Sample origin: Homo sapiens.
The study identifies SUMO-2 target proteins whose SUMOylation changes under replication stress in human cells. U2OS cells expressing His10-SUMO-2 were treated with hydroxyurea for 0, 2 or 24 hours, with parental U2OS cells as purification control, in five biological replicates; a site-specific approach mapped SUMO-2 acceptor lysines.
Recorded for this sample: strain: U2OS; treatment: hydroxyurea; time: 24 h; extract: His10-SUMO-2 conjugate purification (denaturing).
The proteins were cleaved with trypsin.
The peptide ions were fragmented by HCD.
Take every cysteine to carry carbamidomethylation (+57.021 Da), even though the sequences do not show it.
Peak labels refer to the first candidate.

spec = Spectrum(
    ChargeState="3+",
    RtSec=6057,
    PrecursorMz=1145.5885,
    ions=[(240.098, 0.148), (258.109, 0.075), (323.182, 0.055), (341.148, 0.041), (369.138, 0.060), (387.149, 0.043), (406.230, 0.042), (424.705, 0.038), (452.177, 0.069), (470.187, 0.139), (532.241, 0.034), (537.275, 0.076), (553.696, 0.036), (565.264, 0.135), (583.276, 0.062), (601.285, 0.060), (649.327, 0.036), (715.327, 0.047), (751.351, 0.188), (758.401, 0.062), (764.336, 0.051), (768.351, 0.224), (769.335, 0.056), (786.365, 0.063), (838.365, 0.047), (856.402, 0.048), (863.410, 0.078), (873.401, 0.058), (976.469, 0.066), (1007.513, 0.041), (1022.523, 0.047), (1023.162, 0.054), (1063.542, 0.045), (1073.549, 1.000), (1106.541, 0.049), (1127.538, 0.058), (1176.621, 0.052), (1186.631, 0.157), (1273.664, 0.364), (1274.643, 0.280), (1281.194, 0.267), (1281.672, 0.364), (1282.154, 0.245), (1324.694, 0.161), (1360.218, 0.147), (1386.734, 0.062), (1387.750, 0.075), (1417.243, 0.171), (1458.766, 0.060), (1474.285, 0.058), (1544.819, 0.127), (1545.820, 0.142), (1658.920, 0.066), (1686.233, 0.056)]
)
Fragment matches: 240.098: b2-18, 258.109: b2, 369.138: b3-18, 387.149: b3, 406.230: y4, 470.187: b4-18, 537.275: y10(2+), 583.276: b5-18, 601.285: b5, 715.327: b6, 764.336: y7, 768.351: b7-18, 769.335: b7-17, 786.365: b7, 863.410: y8, 873.401: b8, 1073.549: y10, 1186.631: y11, 1273.664: y12, 1281.194: y25(2+), 1324.694: y26(2+), 1360.218: y27(2+), 1386.734: y13, 1417.243: y28(2+), 1544.819: y15, 1545.820: y15 iso1
Peptide call: EQETINASPIQQGGHSVISAISLPLVDQDGTTK with an M+1 precursor, 90%
Molecular formula: C146H241N41O54 | Bond coverage: 14 of 32 | Protein match: Zinc finger E-box-binding homeobox 1 (ZEB1, P37275) | Residues: 440-472 | Neutral mass: 3433.744 Da (M+1 peak) | Order taken from the database: E1-Q2, T4-I5, P9-I18, S19-A20, P24-L25, D27-D29, G30-K33